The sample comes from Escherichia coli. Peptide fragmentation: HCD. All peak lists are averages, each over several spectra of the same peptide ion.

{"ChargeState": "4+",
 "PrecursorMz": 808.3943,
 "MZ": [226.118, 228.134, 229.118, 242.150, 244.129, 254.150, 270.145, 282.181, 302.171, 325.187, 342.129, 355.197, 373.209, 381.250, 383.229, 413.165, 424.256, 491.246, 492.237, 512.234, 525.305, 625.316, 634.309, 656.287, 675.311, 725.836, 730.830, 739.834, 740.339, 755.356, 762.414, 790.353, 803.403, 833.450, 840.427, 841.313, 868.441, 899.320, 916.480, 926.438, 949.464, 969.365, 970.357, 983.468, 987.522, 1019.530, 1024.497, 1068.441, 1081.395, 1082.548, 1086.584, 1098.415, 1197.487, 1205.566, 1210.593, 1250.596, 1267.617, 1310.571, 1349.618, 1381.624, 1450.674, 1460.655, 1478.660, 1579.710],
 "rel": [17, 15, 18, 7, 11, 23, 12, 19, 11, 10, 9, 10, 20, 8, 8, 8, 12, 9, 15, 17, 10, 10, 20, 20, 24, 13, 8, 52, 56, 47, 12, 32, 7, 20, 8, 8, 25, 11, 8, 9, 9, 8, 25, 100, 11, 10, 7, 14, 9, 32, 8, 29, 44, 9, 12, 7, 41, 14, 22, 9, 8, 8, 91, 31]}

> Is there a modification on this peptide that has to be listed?
Yes: glutathionylation on C24.

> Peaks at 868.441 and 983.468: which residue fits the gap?
Here the gap is 115.027, a match for aspartate (D) with its residue mass of 115.027.

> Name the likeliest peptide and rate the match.
DKPEDAVLDVQGIATVTPAIVQAC[Glutathione]TQDK (near certain)

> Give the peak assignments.
b2-H2O = 226.12 | VQ internal = 228.13 | LD internal = 229.12 | GIA internal = 242.15 | b2 = 244.13 | TPA internal = 270.15 | PAI internal = 282.18 | TVT internal = 302.17 | PED internal = 342.13 | KPE internal = 355.20 | ATVT internal = 373.21 | PAIV internal = 381.25 | TPAI internal = 383.23 | PEDA internal = 413.17 | y4 = 491.25 | b9(2+) = 492.24 | PEDAV internal = 512.23 | PEDAVL internal = 625.32 | b12(2+) = 634.31 | b6 = 656.29 | y11-H2O(2+) = 730.83 | y11(2+) = 739.83 | y11(2+) isotope = 740.34 | b7 = 755.36 | y12(2+) = 790.35 | b8 = 868.44 | y5 = 899.32 | b18-H2O(2+) = 916.48 | y6 = 970.36 | b9 = 983.47 | y7-NH3 = 1081.40 | y7 = 1098.42 | y8 = 1197.49 | b11 = 1210.59 | b12-NH3 = 1250.60 | b12 = 1267.62 | y9 = 1310.57 | y11-H2O = 1460.66 | y11 = 1478.66 | y12 = 1579.71

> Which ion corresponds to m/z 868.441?
The peak at m/z 868.441 is b8: the first 8 residues (DKPEDAVL), charge 1+.

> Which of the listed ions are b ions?
b2, b6, b7, b8, b9, b11 and b12.

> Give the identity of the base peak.
mz=983.468; ion=b9; description=the first 9 residues (DKPEDAVLD), charge 1+